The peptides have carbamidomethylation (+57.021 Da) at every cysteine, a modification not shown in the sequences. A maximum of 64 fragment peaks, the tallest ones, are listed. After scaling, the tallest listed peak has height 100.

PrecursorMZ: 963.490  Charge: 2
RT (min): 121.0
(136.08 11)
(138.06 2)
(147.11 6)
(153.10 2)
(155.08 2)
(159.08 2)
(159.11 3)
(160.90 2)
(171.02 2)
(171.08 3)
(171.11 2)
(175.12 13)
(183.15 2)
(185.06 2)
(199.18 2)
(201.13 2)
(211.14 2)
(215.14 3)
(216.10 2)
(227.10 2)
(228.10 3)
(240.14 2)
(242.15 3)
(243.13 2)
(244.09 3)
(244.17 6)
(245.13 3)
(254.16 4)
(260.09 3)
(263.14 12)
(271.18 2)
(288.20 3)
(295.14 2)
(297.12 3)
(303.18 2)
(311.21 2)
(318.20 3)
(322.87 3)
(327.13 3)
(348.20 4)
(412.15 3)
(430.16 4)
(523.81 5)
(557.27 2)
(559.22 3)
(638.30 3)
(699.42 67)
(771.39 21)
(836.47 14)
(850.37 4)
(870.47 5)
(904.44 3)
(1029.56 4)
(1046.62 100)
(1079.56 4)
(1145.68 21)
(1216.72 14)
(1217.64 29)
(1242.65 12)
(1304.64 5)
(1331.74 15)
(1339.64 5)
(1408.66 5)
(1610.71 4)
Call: DSGTSFN[Deamidated]AVPLHPNTVLR
ID confidence: 99%
PTMs: deamidation on N7 | Cleavages seen: 9 of 17 | Protein match: Zymogen granule membrane protein 16 (ZG16, O60844) | Protein positions: 123-140 | Observed mass: 1924.965 Da | Residues the ladder does not order: D1-G3, T4-F6, P10-L11, P13-V16
Explained peaks:
(136.08 11) unknown
(138.06 2) unknown
(147.11 6) unknown
(153.10 2) unknown
(155.08 2) unknown
(159.08 2) int GT
(159.11 3) unknown
(160.90 2) unknown
(171.02 2) unknown
(171.08 3) unknown
(171.11 2) int AV
(175.12 13) y1
(183.15 2) int PL-CO
(185.06 2) b2-H2O
(199.18 2) unknown
(201.13 2) int TV
(211.14 2) int PL
(215.14 3) unknown
(216.10 2) int NT
(227.10 2) unknown
(228.10 3) unknown
(240.14 2) unknown
(242.15 3) unknown
(243.13 2) unknown
(244.09 3) unknown
(244.17 6) unknown
(245.13 3) unknown
(254.16 4) unknown
(260.09 3) b3
(263.14 12) unknown
(271.18 2) y2-NH3
(288.20 3) y2
(295.14 2) unknown
(297.12 3) unknown
(303.18 2) unknown
(311.21 2) unknown
(318.20 3) unknown
(322.87 3) unknown
(327.13 3) unknown
(348.20 4) int PLH
(412.15 3) unknown
(430.16 4) b5-H2O
(523.81 5) y9++
(557.27 2) unknown
(559.22 3) unknown
(638.30 3) unknown
(699.42 67) y6
(771.39 21) unknown
(836.47 14) y7
(850.37 4) unknown
(870.47 5) unknown
(904.44 3) unknown
(1029.56 4) unknown
(1046.62 100) y9
(1079.56 4) unknown
(1145.68 21) y10
(1216.72 14) y11
(1217.64 29) unknown
(1242.65 12) unknown
(1304.64 5) unknown
(1331.74 15) y12
(1339.64 5) unknown
(1408.66 5) unknown
(1610.71 4) unknown

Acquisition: Source organism: Homo sapiens. Experimental condition: material: colon mucosa biopsy (sigmoid); clinical group: healthy control; method: nanoLC C18, Q Exactive Plus, positive DDA, label-free. Digestion protease: trypsin. Which fragmentation method? HCD.